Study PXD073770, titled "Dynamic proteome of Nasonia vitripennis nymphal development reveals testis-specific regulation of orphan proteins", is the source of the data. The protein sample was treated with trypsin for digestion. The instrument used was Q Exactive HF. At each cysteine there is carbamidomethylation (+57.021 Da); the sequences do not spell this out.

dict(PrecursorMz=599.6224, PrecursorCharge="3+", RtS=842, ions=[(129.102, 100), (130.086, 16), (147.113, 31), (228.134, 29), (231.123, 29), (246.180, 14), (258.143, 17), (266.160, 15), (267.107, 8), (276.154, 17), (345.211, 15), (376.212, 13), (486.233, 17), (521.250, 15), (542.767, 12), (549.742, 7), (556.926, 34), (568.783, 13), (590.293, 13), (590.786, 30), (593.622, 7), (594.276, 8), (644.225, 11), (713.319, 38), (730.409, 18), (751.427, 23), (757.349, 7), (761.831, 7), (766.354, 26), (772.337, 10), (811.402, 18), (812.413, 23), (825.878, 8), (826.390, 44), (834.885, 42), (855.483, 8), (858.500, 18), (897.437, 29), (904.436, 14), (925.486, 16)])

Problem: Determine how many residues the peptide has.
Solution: Length: 15 residues.

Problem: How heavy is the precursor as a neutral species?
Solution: Result 1795.845 Da; calc: (m/z − 1.00728) × 3.

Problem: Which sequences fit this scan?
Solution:
1) KHEDFDKAINGHEEK [0.99]

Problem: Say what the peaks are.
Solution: y1 147.11, y2 276.15, y6 713.32, y8 897.44, y13^2 766.35, y14^2 834.89, y14^3 556.93, b2 266.16, b8^2 486.23, b9^2 542.77, b14^2 825.88, y1-18 129.10, y1-17 130.09, y2-18 258.14, y13-18^2 757.35, b10-18^2 590.79, prec-18^3 593.62, internal IN 228.13, internal HE 267.11